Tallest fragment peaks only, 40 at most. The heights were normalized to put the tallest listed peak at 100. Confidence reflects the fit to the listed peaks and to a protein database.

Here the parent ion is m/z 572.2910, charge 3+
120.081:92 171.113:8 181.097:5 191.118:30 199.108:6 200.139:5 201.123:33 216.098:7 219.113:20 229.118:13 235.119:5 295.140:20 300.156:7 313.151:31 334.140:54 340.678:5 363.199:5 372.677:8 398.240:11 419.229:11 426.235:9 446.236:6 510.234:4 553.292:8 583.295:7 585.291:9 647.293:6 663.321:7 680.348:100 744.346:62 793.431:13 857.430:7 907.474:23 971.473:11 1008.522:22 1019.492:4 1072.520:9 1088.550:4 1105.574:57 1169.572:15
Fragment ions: y3 +TSR 363.20 | y4 +M[Oxidation] 510.23 | y5 +H 647.29 | y6 +P 744.35 | y6^2 372.68 | y7 +L 857.43 | y8 +N 971.47 | y9 +T 1072.52 | y10 +P 1169.57 | y10^2 585.29 | b2 +FA 219.11 | b3 +D 334.14 | y4-CH4SO 446.24 | y5-CH4SO 583.30 | y6-CH4SO 680.35 | y6-CH4SO^2 340.68 | y7-CH4SO 793.43 | y8-CH4SO 907.47 | y9-CH4SO 1008.52 | y10-CH4SO 1105.57 | y10-CH4SO^2 553.29 | a2 191.12 | internal PT-CO 171.11 | internal PT-H2O 181.10 | internal PT 199.11 | internal DI-CO 201.12 | internal TN 216.10 | internal DI 229.12 | internal PH 235.12 | internal PTN-H2O 295.14 | internal ADI 300.16 | internal PTN 313.15 | internal PTNL 426.24 | F immonium 120.08
What it could be:
* FADIVPTNLPHM[Oxidation]TSR (99%)
Monoisotopic mass: 1713.8508 Da | Bonds covered: 10 of 14 | Source protein: Cytochrome P450 2D26 (Cyp2d26, Q8CIM7) | Protein's organism: Mus musculus | Residues the ladder does not order: F1-A2, I4-V5, T13-R15

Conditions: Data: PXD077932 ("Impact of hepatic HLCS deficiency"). Sample: Mus musculus. Experimental condition: run type: fraction series; material: liver; genotype: Hlcs floxed; time: 24 h fasted; tmt mix: eGFP-injected control and iCre-injected Hlcs liver knockout; fraction: 17. Proteolytic enzyme: trypsin. Fragmentation: HCD; instrument: Orbitrap Fusion Lumos.